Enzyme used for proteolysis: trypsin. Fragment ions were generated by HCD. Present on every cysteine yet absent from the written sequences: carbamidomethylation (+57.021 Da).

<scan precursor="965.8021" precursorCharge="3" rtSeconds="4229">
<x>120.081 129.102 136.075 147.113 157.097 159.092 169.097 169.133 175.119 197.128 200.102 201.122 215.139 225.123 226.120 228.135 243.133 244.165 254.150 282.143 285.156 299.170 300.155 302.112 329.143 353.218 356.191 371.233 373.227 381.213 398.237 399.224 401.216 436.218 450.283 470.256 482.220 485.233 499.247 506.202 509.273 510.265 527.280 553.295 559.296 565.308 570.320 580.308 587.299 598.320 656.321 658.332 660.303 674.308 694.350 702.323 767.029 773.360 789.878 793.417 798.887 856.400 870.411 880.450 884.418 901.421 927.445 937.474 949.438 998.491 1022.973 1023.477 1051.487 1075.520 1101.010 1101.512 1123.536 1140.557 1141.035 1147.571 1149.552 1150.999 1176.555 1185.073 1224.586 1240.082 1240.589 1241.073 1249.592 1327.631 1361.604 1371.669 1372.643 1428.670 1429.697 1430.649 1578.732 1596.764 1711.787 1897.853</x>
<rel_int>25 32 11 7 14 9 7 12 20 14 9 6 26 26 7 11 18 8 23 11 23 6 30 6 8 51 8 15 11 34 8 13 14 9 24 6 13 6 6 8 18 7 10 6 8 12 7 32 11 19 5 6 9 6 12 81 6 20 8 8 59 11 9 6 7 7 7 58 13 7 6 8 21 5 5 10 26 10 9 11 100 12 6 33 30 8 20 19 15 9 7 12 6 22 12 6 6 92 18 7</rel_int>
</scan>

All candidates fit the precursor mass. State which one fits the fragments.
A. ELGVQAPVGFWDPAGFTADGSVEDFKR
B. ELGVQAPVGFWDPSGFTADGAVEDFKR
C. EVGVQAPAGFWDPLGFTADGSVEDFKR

A
b and y ions matched to peaks: 26 for A, 21 for B and 11 for C.

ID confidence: 99%
Interpreted peaks:
y1 +R: 175.119
y3 +FK: 450.283
y4 +D: 565.308
y5 +E: 694.350
y6 +V: 793.417
y7 +S: 880.450
y8 +G: 937.474
y10 +AD: 1123.536
y11 +T: 1224.586
y13 +GF: 1428.670
y15 +PA: 1596.764
y15^2+: 798.887
y16 +D: 1711.787
y16^2+: 856.400
y17 +W: 1897.853
y17^2+: 949.438
y18^2+ +F: 1022.973
y19^2+ +G: 1051.487
y20^2+ +V: 1101.010
y21^2+ +P: 1149.552
y22^2+ +A: 1185.073
b2 +EL: 243.133
b3 +G: 300.155
b4 +V: 399.224
b5 +Q: 527.280
b6 +A: 598.320
y15-18^2+: 789.878
y21-17^2+: 1141.035
y22-17^2+: 1176.555
y23-18^2+: 1240.082
y23-17^2+: 1240.589
b2-18: 225.123
b3-18: 282.143
b4-18: 381.213
b5-18: 509.273
b6-18: 580.308
a2: 215.139
a6: 570.320
int(GV-28): 129.102
int(GV): 157.097
int(AP): 169.097
int(PV-28): 169.133
int(PV): 197.128
int(QA): 200.102
int(PAG): 226.120
int(VQ): 228.135
int(PVG): 254.150
int(GVQ): 285.156
int(VQA): 299.170
int(WD): 302.112
int(GVQA): 356.191
int(LGVQ): 398.237
int(PVGF): 401.216
int(GFWD): 506.202
int(PVGFW): 587.299
int(PVGFWD): 702.323
Imm-F: 120.081
Imm-W: 159.092
y18^2+ M+1: 1023.477
y20^2+ M+1: 1101.512